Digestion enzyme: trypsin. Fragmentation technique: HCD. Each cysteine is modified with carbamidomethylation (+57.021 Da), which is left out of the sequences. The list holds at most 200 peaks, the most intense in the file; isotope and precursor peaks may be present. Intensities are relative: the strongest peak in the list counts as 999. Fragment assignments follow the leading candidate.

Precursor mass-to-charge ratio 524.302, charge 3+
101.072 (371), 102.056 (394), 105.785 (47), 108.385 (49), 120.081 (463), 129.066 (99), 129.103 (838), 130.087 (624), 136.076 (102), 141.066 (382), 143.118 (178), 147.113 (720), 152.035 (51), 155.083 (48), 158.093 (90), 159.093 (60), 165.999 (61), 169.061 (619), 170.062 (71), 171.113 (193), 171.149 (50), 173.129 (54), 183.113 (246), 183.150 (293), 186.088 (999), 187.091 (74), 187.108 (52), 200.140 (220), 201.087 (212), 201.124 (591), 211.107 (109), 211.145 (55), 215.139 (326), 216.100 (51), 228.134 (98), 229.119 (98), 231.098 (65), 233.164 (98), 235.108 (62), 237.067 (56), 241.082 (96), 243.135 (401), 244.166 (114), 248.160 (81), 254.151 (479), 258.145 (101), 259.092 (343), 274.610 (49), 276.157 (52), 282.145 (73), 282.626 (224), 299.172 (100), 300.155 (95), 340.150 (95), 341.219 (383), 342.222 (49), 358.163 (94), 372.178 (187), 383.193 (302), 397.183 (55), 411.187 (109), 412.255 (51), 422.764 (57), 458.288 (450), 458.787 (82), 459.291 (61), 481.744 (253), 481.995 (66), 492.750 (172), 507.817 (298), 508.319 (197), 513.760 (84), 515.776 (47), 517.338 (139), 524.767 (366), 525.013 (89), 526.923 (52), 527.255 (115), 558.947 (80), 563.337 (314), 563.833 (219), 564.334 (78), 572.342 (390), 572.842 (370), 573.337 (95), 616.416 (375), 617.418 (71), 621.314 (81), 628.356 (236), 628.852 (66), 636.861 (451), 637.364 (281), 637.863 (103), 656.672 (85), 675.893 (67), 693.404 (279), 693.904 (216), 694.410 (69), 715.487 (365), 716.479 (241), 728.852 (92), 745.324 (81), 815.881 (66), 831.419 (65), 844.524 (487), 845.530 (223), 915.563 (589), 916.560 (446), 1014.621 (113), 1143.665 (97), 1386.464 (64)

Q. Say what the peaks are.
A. 147.113: y1; 248.160: y2; 517.338: y4; 616.416: y5; 715.487: y6; 844.524: y7; 422.764: y7 2+; 915.563: y8; 458.288: y8 2+; 1014.621: y9; 507.817: y9 2+; 1143.665: y10; 572.342: y10 2+; 636.861: y11 2+; 693.404: y12 2+; 186.088: b2; 299.172: b3; 129.103: y1-H2O; 130.087: y1-NH3; 563.337: y10-H2O 2+; 628.356: y11-NH3 2+; 169.061: b2-NH3; 282.145: b3-NH3; 411.187: b4-NH3; 158.093: a2; 143.118: int(VA-CO); 171.113: int(VA); 200.140: int(NL-CO); 201.087: int(AE); 201.124: int(EV-CO); 211.107: int(EV-H2O); 215.139: int(IT); 228.134: int(NL); 229.119: int(EV); 231.098: int(EE-CO); 241.082: int(EE-H2O); 243.135: int(LE); 259.092: int(EE); 300.155: int(EVA); 340.150: int(EEV-H2O); 358.163: int(EEV); 372.178: int(LEE); 102.056: immonium E; 187.091: b2 iso1; 458.787: y8 2+ iso1; 459.291: y8 2+ iso2; 508.319: y9 2+ iso1; 563.833: y10-H2O 2+ iso1; 564.334: y10-H2O 2+ iso2; 572.842: y10 2+ iso1; 617.418: y5 iso1; 628.852: y11-NH3 2+ iso1; 637.364: y11 2+ iso1; 637.863: y11 2+ iso2; 693.904: y12 2+ iso1; 694.410: y12 2+ iso2; 845.530: y7 iso1; 916.560: y8 iso1

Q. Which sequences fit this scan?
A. ANLEEVAEVVRITK
ID confidence: almost certain

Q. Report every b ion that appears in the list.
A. b2 and b3.

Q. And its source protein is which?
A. 3'-5' exoribonuclease HELZ2 (HELZ2, Q9BYK8), residues 2739 to 2752.

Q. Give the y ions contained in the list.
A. y1, y2, y4, y5, y6, y7, y8, y9, y10, y11 and y12.